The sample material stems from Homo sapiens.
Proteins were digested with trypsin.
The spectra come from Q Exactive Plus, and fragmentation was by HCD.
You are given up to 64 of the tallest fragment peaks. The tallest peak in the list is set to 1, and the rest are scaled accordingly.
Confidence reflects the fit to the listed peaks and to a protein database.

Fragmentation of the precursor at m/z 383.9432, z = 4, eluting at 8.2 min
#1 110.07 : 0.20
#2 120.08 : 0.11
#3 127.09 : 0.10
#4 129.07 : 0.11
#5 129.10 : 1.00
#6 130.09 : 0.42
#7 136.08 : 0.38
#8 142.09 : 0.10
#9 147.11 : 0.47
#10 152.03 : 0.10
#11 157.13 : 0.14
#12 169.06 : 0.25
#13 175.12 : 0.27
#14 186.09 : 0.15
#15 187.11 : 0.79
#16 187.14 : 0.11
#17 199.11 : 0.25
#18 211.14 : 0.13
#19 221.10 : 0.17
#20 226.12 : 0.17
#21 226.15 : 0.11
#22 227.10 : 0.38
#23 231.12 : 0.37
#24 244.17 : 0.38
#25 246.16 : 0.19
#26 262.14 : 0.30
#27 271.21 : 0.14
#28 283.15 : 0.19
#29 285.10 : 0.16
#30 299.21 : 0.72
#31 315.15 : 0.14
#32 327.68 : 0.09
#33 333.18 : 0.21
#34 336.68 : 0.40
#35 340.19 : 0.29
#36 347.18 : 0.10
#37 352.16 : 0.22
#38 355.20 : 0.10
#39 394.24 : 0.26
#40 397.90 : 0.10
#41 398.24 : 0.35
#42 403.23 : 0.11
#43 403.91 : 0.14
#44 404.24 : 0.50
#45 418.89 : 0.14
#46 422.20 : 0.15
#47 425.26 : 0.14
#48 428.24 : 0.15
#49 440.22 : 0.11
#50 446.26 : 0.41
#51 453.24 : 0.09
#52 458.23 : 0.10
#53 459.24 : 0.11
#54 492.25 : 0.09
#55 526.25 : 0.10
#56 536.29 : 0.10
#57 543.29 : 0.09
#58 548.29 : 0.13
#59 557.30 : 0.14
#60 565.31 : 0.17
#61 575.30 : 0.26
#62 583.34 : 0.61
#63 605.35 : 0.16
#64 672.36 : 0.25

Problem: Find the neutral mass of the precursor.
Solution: 1531.744 Da = 4 × (m/z − 1.00728).

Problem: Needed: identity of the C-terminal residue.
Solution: K, lysine.

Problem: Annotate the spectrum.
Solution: 147.11 (y(1) +K), 262.14 (y(2) +D), 333.18 (y(3) +A), 446.26 (y(4) +L), 575.30 (y(5) +E), 672.36 (y(6) +P), 336.68 (y(6)++), 440.22 (y(11)+++), 352.16 (b(3) +DVH), 129.10 (y(1)-H2O), 130.09 (y(1)-NH3), 557.30 (y(5)-H2O), 327.68 (y(6)-H2O++), 422.20 (b(7)-H2O++), 187.11 (a(2)), 340.19 (PEL internal), 526.25 (PELAD internal), 110.07 (immonium H)

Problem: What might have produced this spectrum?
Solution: DVHM(+15.99)PKHPELADK (99%)

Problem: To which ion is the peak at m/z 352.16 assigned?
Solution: The annotation at m/z 352.16 is b(3), which stands for the first 3 residues (DVH), charge 1+.

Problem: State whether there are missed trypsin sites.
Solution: Cleavage did not occur after K6; the total is 1.